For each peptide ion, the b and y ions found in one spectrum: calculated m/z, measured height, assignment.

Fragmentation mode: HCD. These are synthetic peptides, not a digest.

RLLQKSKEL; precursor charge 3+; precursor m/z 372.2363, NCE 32
(132.102,34) "y1"
(270.192,100) "b2"
(363.735,9) "b6++"
(383.277,88) "b3"
(389.239,14) "y3"
(427.782,13) "b7++"
(476.271,22) "y4"
(492.303,7) "b8++"
(511.335,45) "b4"
(604.366,22) "y5"
(639.430,28) "b5"
(726.462,13) "b6"

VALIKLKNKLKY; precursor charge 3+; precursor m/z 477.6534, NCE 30
(171.113,31) "b2"
(182.081,6) "y1"
(284.197,6) "b3"
(310.176,16) "y2"
(333.203,1) "y5++"
(423.260,4) "y3"
(453.792,2) "y7++"
(517.840,28) "y8++"
(551.355,3) "y4"
(561.392,2) "b10++"
(574.382,34) "y9++"
(625.440,3) "b11++"
(630.924,84) "y10++"
(665.398,6) "y5"
(666.442,100) "y11++"
(793.493,7) "y6"
(906.577,9) "y7"
(1034.672,6) "y8"

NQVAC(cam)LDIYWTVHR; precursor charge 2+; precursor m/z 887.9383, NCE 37
(175.119,37) "y1"
(243.109,100) "b2"
(312.178,12) "y2"
(342.177,48) "b3"
(411.246,10) "y3"
(413.214,12) "b4"
(512.294,16) "y4"
(698.373,23) "y5"
(861.437,31) "y6"
(974.521,44) "y7"
(1089.548,41) "y8"
(1202.632,20) "y9"
(1362.662,34) "y10"
(1433.699,55) "y11"
(1532.768,20) "y12"

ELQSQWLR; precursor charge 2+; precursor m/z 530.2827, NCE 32
(175.119,31) "y1"
(243.134,7) "b2"
(288.203,26) "y2"
(371.193,3) "b3"
(409.219,2) "y6++"
(474.282,47) "y3"
(602.341,24) "y4"
(689.373,100) "y5"
(817.432,54) "y6"
(930.516,1) "y7"